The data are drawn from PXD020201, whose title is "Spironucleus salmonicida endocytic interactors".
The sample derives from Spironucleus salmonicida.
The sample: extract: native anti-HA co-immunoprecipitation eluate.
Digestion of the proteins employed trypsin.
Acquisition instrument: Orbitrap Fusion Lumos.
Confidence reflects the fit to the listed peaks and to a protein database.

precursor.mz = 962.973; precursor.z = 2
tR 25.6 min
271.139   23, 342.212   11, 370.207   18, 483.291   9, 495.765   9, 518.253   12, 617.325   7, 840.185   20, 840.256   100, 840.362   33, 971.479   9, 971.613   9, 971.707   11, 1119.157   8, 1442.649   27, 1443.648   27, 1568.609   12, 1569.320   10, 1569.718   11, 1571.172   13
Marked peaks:
518.253  y4
617.325  y5 +V
1442.649  y13
271.139  b3 +VGN
370.207  b4 +V
483.291  b5 +I
342.212  a4
1443.648  y13 M+1
Suggested sequence: VGNVISQGDFYGAVQENK
Match confidence: 90%
Modifications: none | Calculated monoisotopic mass: 1923.9327 Da | Protein's organism: Spironucleus salmonicida | Neutral mass: 1923.931 Da | Residues the ladder does not order: V1-N3, S6-A13, Q15-K18